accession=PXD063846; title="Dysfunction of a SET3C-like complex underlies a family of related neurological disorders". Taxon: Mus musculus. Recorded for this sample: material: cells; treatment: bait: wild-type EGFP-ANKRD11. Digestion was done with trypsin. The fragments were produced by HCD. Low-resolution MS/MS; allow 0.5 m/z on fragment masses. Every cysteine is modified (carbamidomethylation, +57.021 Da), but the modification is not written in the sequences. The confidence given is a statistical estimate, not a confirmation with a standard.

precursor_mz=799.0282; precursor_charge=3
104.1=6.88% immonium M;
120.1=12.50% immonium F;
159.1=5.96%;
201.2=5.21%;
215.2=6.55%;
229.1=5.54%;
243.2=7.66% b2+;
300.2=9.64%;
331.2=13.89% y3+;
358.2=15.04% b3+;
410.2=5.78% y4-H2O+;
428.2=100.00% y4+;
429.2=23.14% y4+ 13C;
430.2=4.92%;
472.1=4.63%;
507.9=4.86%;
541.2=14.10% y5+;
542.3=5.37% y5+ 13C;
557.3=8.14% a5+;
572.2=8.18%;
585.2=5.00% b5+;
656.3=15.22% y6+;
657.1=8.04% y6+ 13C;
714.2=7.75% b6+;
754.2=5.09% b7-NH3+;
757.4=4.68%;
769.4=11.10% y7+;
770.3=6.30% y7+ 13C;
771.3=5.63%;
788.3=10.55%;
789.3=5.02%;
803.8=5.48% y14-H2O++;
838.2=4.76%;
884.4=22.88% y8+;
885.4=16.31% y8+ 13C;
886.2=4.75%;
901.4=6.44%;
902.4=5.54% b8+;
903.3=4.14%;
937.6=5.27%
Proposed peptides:
1) IEDLNEGMDFDTMDIDLPPSK: 99%
Mods: none; Theoretical neutral mass: 2394.0607 Da; Share of listed intensity explained: 75%; Bond coverage: 11 of 20; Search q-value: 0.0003; Protein: Cohesin subunit SA-2 (Stag2, O35638); Protein positions: 1182-1202; Taxon: Mus musculus; Stretches of unproven order: I1-E2, L4-N5, G7-M8, D9-M13, P19-K21